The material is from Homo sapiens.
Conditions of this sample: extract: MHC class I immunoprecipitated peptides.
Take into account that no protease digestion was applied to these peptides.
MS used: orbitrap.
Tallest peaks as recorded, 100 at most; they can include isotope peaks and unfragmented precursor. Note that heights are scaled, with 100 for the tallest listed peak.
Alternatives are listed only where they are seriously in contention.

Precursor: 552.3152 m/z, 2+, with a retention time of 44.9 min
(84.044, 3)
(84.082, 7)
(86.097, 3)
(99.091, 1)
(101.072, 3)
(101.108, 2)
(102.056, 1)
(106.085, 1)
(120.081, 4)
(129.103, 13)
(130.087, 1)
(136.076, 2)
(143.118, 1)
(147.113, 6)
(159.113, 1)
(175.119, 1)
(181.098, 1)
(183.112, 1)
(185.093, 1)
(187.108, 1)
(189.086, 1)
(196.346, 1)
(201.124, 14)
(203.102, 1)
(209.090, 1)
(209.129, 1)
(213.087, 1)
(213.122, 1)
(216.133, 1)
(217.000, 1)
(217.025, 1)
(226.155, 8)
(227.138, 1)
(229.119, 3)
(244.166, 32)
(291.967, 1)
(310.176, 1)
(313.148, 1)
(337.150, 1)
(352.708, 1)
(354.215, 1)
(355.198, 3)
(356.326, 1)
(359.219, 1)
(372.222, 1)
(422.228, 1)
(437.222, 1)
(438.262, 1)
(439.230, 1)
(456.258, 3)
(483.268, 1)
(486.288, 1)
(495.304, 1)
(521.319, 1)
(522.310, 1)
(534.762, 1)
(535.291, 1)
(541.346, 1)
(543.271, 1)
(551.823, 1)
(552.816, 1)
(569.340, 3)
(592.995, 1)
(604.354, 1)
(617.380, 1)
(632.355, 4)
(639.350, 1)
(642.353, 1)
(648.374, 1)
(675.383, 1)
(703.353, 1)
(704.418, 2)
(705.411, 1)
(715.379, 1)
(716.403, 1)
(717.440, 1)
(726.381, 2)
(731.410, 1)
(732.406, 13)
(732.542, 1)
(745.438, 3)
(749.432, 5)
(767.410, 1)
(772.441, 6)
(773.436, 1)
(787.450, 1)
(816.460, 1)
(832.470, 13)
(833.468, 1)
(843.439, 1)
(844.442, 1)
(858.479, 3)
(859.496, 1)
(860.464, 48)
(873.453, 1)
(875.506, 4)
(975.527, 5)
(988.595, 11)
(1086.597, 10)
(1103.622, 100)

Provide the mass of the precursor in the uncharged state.
1102.616 Da, which is the difference m/z − 1.00728 multiplied by 2.

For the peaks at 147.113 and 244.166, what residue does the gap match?
The residue mass of proline (P) is 97.053, which matches the gap of 97.053.

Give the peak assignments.
immonium Q-17 at 84.04 | immonium K-17 at 84.08 | immonium L/I at 86.10 | immonium Q at 101.07 | immonium K at 101.11 | y1-18 at 129.10 | y1-17 at 130.09 | immonium Y at 136.08 | y1 at 147.11 | a2 at 201.12 | y2-18 at 226.16 | y2-17 at 227.14 | b2 at 229.12 | y2 at 244.17 | y3-18 at 354.22 | y3-17 at 355.20 | y3 at 372.22 | y7^2 at 438.26 | b4-17 at 439.23 | b4 at 456.26 | y8-17^2 at 486.29 | y4 at 535.29 | a5 at 541.35 | b5 at 569.34 | y5 at 648.37 | b6-17 at 715.38 | b6 at 732.41 | y6-17 at 787.45 | a7 at 832.47 | a7+i at 833.47 | b7-17 at 843.44 | b7-17+i at 844.44 | y7-17 at 858.48 | b7 at 860.46 | y7 at 875.51 | y8 at 988.60 | precursor at 1103.62

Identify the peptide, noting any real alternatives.
DIARIYQPK (confidence 0.99)

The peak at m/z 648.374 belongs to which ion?
mz=648.374; ion=y5; description=the last 5 residues (IYQPK), charge 1+

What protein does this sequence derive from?
Protein FAM98B (FAM98B, Q52LJ0), residues 248 to 256.

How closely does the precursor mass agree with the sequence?
The mass error is +2.1 ppm, as the calculated m/z is 552.3140.

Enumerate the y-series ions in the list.
y1, y2, y3, y4, y5, y7 and y8.